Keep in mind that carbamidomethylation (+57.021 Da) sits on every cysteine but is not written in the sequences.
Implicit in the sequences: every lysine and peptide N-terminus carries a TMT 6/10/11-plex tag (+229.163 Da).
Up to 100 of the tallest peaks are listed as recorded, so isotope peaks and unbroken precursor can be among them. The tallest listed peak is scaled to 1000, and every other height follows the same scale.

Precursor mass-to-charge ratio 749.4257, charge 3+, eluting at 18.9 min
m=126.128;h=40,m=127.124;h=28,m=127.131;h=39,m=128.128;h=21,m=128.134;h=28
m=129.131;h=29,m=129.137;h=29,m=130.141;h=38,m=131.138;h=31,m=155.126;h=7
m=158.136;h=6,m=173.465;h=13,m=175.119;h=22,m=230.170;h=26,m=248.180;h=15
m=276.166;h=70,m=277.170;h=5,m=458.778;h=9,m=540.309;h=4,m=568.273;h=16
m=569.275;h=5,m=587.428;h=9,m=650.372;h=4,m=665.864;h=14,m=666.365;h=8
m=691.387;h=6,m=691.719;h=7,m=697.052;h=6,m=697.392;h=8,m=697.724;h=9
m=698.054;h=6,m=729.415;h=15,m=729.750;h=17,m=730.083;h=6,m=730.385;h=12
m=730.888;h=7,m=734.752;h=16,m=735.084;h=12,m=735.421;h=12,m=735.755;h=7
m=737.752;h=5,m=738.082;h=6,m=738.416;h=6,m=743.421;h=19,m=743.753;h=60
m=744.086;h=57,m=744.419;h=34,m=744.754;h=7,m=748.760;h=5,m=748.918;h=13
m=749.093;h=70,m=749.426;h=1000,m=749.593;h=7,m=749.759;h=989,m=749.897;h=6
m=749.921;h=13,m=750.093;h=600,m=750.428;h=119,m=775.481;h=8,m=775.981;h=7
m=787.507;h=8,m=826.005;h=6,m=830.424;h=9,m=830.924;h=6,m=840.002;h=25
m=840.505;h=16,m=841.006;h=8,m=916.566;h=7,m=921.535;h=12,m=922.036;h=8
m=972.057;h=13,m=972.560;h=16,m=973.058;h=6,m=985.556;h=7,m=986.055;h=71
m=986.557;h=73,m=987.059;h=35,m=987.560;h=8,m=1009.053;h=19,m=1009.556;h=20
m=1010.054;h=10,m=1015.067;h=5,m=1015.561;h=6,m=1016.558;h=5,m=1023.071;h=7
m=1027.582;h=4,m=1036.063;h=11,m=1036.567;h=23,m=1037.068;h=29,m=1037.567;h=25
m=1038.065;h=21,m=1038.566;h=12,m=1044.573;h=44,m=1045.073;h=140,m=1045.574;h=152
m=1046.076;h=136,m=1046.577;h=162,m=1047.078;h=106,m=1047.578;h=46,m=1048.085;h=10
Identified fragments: 175.119 (y1 +R) | 276.166 (y2 +T) | 568.273 (y4 +YE) | 665.864 (y8++) | 730.385 (y9++ +E) | 830.424 (y11++ +AE) | 587.428 (b1 +K) | 787.507 (b3 +AE) | 458.778 (b4++ +E) | 540.309 (b5++ +Y) | 775.481 (b7++ +LK) | 840.002 (b8++ +E) | 921.535 (b9++ +Y) | 986.055 (b10++ +E) | 1027.582 (b11-H2O++) | 743.421 (p-H2O+++) | 743.753 (p-NH3+++) | 749.426 (p+++) | 650.372 (int. KEY) | 230.170 (intact tag) | 126.128 (reporter) | 127.124 (reporter) | 127.131 (reporter) | 128.128 (reporter) | 128.134 (reporter) | 129.131 (reporter) | 129.137 (reporter) | 130.141 (reporter) | 131.138 (reporter) | 277.170 (y2 isotope) | 569.275 (y4 isotope) | 666.365 (y8++ isotope) | 730.888 (y9++ isotope) | 744.086 (p-NH3+++ isotope) | 744.419 (p-NH3+++ 2nd isotope) | 744.754 (p-NH3+++ 3rd isotope) | 749.759 (p+++ isotope) | 750.093 (p+++ 2nd isotope) | 750.428 (p+++ 3rd isotope) | 775.981 (b7++ isotope) | 830.924 (y11++ isotope) | 840.505 (b8++ isotope) | 841.006 (b8++ 2nd isotope) | 922.036 (b9++ isotope) | 986.557 (b10++ isotope) | 987.059 (b10++ 2nd isotope) | 987.560 (b10++ 3rd isotope)
Peptide candidates:
  KAEEYLKEYETR (0.99)
Precursor error: -0.5 ppm
Matched intensity: 73%
Bond coverage: 9 of 11
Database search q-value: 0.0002
Source protein: Inosine-5'-monophosphate dehydrogenase (CTHT_0060430, G0SF13)
Residues: 21-32
Neutral mass: 2245.255 Da
Order taken from the database: A2-E3, L6-K7

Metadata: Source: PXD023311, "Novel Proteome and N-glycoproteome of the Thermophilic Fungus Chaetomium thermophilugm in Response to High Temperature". organism=Thermochaetoides thermophila. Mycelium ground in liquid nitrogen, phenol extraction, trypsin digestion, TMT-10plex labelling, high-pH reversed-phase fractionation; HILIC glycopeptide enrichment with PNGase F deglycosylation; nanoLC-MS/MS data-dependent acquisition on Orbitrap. Conditions of this sample: strain: CGMCC 3.17990; material: mycelium; medium: CCM medium; time: 3 days growth; temperature: 30, 50 and 55 °C mixed in one TMT set; fraction: 15. Proteins were subjected to digestion with trypsin. Instrument: Q Exactive Plus (fragmentation by HCD).